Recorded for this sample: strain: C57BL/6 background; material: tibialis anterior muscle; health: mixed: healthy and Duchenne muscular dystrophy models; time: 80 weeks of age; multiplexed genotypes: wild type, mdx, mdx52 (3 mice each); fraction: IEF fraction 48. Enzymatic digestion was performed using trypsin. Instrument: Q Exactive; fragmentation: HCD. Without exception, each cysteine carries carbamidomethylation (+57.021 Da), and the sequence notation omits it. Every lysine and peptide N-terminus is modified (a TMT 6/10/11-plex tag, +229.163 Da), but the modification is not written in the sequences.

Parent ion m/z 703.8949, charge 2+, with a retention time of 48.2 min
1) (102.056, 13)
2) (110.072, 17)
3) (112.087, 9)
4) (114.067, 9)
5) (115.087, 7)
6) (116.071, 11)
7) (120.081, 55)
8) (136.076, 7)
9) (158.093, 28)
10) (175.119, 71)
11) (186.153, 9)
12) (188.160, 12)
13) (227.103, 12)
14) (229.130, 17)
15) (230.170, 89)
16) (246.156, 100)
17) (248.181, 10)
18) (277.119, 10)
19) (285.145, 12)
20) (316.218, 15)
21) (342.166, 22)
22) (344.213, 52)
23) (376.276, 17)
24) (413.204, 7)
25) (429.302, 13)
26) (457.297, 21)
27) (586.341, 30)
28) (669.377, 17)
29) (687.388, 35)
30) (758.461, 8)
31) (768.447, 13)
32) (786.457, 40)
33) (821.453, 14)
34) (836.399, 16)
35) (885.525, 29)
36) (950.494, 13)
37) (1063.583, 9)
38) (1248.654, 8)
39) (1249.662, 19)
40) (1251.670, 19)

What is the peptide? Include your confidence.
NLETVVFEAR, probability 99%

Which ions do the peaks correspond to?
{"y2": 246.156, "intact tag": 230.170, "y1": 175.119, "imm. F": 120.081, "b1": 344.213, "b5": 786.457, "b4": 687.388, "b3": 586.341, "b6": 885.525, "y1-NH3": 158.093, "b2": 457.297, "b4-H2O": 669.377, "y2-NH3": 229.130, "a1": 316.218, "y7": 821.453, "b5-H2O": 768.447, "imm. E": 102.056, "a2": 429.302, "y8": 950.494, "int(FE)": 277.119, "imm. R-NH3": 112.087, "y9": 1063.583, "a5": 758.461}

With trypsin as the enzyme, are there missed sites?
No missed sites.

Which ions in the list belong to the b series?
b1, b2, b3, b4, b5 and b6.